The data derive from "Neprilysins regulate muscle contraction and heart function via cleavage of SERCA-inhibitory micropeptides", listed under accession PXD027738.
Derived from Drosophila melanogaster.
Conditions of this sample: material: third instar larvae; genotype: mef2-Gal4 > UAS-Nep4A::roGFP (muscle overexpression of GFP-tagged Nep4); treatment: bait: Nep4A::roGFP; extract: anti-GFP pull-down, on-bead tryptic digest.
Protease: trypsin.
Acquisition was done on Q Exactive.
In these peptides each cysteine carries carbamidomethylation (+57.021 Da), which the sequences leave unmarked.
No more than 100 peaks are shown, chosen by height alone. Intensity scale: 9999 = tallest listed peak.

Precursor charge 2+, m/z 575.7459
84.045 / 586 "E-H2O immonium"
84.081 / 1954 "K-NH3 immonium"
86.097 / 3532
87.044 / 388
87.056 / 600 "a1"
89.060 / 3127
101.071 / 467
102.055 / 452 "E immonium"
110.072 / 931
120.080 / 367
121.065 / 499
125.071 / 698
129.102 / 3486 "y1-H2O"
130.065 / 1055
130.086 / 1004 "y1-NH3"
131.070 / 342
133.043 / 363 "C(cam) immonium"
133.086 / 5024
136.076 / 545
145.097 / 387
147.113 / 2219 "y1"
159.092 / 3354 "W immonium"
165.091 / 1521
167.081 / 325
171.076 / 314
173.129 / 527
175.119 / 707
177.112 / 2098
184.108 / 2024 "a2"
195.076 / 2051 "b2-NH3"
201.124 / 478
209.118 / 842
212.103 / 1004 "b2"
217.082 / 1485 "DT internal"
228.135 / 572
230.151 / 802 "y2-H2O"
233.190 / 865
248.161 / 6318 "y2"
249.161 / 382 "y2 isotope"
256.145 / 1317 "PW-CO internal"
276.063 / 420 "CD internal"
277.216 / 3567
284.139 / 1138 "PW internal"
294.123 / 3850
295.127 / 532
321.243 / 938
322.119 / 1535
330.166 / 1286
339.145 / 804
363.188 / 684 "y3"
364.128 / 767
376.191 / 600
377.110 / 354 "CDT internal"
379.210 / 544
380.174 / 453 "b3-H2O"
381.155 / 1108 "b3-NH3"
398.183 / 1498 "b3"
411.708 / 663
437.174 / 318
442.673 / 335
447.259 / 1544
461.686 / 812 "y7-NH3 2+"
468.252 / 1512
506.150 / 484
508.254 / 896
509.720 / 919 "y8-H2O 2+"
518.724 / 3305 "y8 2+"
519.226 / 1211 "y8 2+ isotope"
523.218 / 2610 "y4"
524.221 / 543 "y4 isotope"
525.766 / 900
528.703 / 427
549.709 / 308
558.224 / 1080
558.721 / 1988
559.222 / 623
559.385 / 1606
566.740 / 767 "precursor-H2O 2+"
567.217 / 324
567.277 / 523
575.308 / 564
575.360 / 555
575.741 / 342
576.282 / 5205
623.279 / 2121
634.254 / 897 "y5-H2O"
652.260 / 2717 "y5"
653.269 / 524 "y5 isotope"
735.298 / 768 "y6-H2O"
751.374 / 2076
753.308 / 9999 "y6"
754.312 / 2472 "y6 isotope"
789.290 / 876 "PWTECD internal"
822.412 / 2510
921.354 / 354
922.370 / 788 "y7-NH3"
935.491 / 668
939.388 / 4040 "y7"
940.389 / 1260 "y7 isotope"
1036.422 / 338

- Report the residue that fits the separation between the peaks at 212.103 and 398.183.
  Observed difference: 186.080. Matching residue: tryptophan (W). Residue mass: 186.079.

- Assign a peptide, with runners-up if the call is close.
  NPWTECDTK
Conf.: 0.99

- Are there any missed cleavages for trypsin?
  None were missed.

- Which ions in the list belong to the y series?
  y1, y2, y3, y4, y5, y6, y7 and y8.